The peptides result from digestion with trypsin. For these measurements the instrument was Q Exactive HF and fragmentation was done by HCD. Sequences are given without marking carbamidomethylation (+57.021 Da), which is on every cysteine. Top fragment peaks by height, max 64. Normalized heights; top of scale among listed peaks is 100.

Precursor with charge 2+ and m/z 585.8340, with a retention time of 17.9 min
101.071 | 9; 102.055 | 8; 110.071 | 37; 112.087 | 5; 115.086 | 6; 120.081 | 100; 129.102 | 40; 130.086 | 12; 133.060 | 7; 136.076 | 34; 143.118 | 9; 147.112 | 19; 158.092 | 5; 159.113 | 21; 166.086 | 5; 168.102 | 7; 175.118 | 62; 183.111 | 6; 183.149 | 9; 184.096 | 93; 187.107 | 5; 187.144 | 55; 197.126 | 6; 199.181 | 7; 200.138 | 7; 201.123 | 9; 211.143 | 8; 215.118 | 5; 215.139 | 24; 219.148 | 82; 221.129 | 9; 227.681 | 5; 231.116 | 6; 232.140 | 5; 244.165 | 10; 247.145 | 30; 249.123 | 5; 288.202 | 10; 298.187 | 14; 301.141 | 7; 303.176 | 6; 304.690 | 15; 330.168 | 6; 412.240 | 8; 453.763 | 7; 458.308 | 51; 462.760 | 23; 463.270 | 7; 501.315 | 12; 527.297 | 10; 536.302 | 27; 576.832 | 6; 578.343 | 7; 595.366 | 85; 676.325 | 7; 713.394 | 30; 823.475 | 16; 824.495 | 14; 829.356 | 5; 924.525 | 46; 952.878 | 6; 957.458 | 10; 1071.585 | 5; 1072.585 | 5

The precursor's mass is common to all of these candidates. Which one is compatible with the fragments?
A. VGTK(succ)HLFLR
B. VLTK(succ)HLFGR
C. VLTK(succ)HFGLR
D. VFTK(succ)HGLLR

Select D (VFTK(succ)HGLLR).

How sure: 99%
Assigned peaks:
imm H: 110.071
imm R-NH3: 112.087
imm F: 120.081
y1-NH3: 158.092
y1: 175.118
a2: 219.148
internal FT-CO: 221.129
b2: 247.145
internal FT: 249.123
y2: 288.202
y5++: 298.187
internal TK(succ): 330.168
y6++: 412.240
y7-H2O++: 453.763
y4: 458.308
y7++: 462.760
y8-H2O++: 527.297
y8++: 536.302
precursor-H2O++: 576.832
y5-NH3: 578.343
y5: 595.366
y6: 823.475
y7: 924.525
y8: 1071.585
y8 isotope: 1072.585